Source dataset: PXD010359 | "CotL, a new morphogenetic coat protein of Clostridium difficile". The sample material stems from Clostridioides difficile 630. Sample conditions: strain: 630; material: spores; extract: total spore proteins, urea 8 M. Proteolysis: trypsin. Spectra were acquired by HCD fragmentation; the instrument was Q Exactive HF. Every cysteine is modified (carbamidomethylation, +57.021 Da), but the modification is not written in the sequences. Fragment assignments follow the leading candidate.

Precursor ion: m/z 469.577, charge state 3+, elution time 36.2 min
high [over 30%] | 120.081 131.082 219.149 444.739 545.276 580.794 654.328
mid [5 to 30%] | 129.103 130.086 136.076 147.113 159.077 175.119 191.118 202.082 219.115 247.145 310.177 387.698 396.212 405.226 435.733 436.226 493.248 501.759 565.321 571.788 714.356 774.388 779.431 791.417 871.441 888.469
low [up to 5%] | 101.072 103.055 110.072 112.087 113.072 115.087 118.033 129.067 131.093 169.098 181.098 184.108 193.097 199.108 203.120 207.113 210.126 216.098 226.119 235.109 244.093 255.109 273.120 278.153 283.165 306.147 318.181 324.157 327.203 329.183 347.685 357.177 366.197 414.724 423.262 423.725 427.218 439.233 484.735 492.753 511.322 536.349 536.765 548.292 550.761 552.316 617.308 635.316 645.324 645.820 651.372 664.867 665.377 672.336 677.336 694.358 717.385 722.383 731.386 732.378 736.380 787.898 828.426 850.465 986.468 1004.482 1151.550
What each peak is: y1 175.119, y4 565.321, y4^2 283.165, y5 694.358, y5^2 347.685, y6 791.417, y6^2 396.212, y7 888.469, y7^2 444.739, y8^2 501.759, y9^2 545.276, y10^2 580.794, y11^2 654.328, b2 247.145, b3 318.181, y4-NH3 548.292, y5-NH3 677.336, y6-NH3 774.388, y6-NH3^2 387.698, y7-NH3 871.441, y7-H2O^2 435.733, y7-NH3^2 436.226, y8-H2O^2 492.753, y8-NH3^2 493.248, y9-NH3^2 536.765, y10-H2O^2 571.788, y11-H2O^2 645.324, y11-NH3^2 645.820, a2 219.149, int(FA-CO) 191.118, int(SN) 202.082, int(SF-CO) 207.113, int(FA) 219.115, int(SF) 235.109, int(ASN-H2O) 255.109, int(ASN) 273.120, int(FAS) 306.147, int(PPE) 324.157, int(PESFR) 617.308, int(PPESFR) 714.356, immonium R-NH3 112.087, immonium F 120.081
Possible peptides:
1. VFASNPPESFRR: 99%
Mods: none | Chemical formula: C63H95N19O18 | Calculated monoisotopic mass: 1405.7102 Da | Bonds covered: 9 of 11 | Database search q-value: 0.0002 | From protein: Hydrolase (CD630_28640, Q183V0) | Location: 165-176 | Protein's organism: Clostridioides difficile | Measured neutral mass: 1405.709 Da | Order not shown by the fragments: S9-R11
Further peaks fit a co-eluting peptide: SAGADIIYK [z=2] - y1 147.113, b2 159.077, b3 216.098, y2 310.177, y3 423.262, y4 536.349, y5 651.372, y7 779.431, y8 850.465